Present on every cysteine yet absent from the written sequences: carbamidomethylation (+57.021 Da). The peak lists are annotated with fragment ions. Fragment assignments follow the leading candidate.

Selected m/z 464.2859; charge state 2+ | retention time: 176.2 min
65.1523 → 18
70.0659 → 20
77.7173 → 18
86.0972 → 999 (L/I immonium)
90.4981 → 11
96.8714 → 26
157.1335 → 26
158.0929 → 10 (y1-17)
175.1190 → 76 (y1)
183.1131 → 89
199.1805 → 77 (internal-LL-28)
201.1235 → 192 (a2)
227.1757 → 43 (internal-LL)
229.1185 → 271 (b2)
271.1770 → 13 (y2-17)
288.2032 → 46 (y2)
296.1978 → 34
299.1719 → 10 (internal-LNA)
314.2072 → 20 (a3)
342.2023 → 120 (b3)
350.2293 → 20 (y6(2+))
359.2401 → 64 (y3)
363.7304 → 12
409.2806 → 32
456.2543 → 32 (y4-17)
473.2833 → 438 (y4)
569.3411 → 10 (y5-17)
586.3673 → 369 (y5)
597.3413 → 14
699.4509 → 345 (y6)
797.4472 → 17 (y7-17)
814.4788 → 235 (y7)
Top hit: LDLLNALR - secure, 99%
Mods: none
Chemical formula: C41H74N12O12
Precursor mass error: +2.5 ppm
Intensity explained: 92%
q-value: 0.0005
Observed mass: 926.557 Da
Residues the ladder does not order: none

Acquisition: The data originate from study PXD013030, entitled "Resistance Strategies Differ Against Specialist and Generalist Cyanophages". Sample details: organism: Synechococcus; treatment: cyanophage infection. Protease: trypsin. The mass spectrometer used was Q Exactive, with HCD as the fragmentation method.